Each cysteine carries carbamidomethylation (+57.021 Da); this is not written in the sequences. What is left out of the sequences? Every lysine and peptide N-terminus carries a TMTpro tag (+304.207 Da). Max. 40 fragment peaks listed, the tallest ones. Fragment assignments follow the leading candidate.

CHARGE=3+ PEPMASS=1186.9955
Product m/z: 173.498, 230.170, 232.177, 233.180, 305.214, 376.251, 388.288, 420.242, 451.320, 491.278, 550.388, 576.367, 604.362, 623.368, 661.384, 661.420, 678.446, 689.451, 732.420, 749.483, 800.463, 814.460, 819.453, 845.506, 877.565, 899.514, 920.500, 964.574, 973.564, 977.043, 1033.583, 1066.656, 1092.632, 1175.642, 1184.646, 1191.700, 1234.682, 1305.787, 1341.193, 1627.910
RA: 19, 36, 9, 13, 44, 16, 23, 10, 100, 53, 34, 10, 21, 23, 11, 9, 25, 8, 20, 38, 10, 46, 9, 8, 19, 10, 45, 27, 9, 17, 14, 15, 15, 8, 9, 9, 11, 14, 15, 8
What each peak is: 305.214 cleaved tag | 376.251 b1 | 451.320 y1 | 491.278 b2 | 550.388 y2 | 576.367 a3 | 604.362 b3 | 661.420 y3-NH3 | 678.446 y3 | 732.420 b4 | 749.483 y4 | 814.460 b10²⁺ | 819.453 b5 | 920.500 b12²⁺ | 964.574 y6 | 977.043 b13²⁺ | 1033.583 b14²⁺ | 1092.632 y7 | 1175.642 b17-H2O²⁺ | 1184.646 b17²⁺ | 1191.700 y8 | 1627.910 b10
Likeliest peptide: ADIQSSSTTKPDILSSQVQSQAQVK, probability 99%
Modifications: only the fixed ones; Molecular formula: C134[13C]21H263N35[15N]6O52; Calculated mass: 3557.9722 Da; Mass error: -2.1 ppm; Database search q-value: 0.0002; Protein: Protein piccolo (Pclo, Q9JKS6); Residues: 717-741; Protein's organism: Rattus norvegicus

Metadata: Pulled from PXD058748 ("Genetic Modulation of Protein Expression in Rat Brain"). The specimen is from Rattus norvegicus. Sample conditions: material: whole brain. Enzyme used for proteolysis: trypsin. Spectra from Orbitrap Fusion, fragmentation method HCD.